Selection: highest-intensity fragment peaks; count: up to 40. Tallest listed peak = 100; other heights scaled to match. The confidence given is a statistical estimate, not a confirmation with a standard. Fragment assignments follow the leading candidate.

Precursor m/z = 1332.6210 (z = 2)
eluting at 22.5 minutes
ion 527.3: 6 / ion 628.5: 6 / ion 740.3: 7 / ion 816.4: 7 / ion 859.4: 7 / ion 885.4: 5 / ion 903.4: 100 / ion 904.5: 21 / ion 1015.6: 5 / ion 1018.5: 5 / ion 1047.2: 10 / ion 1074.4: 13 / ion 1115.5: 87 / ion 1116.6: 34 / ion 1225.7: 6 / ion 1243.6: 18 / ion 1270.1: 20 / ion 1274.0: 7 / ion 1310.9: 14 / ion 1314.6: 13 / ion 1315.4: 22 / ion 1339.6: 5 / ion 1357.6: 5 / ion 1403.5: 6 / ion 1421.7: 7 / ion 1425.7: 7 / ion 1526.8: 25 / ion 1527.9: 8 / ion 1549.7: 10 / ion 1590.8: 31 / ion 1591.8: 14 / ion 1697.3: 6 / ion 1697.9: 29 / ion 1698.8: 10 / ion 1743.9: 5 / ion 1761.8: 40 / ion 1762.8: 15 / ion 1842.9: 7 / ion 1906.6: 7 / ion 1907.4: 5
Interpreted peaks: y9 = 903.4 | y11 = 1115.5 | b16 = 1761.8 | y11 isotope = 1116.6 | y15 = 1590.8 | y9 isotope = 904.5 | y12 = 1243.6 | b16 isotope = 1762.8 | y15 isotope = 1591.8 | b10 = 1074.4 | y20++ = 1047.2 | b14 = 1549.7 | y8 = 816.4 | b13 = 1421.7 | b7-H2O = 740.3 | y5 = 527.3 | y6 = 628.5 | b13-H2O = 1403.5 | y12-H2O = 1225.7 | y9-H2O = 885.4 | b16-H2O = 1743.9 | y10 = 1018.5
Leading candidate: SQVQESVSNDTM[Oxidation]VKPDSSTTPTPGR - 90%
PTMs: oxidation on M12 | Precursor error: -2.6 ppm | Intensity explained: 69% | Bond coverage: 9 of 24 | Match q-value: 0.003 | Protein match: Phototropin-2 (PHOT2, P93025) | Organism: Arabidopsis thaliana

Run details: Sample from Arabidopsis thaliana. The study examines autophosphorylation sites of recombinant Arabidopsis phototropin2 (Phot2). Wild-type Phot2 or a kinase-dead derivative (Phot2-DN) was incubated with ATP under different conditions, such as blue light or darkness, and then analysed for phosphorylation. Proteins were proteolysed with trypsin. The mass spectrometer used was LTQ Orbitrap, with CID as the fragmentation method. Expect fragment mass errors of up to 0.5 m/z.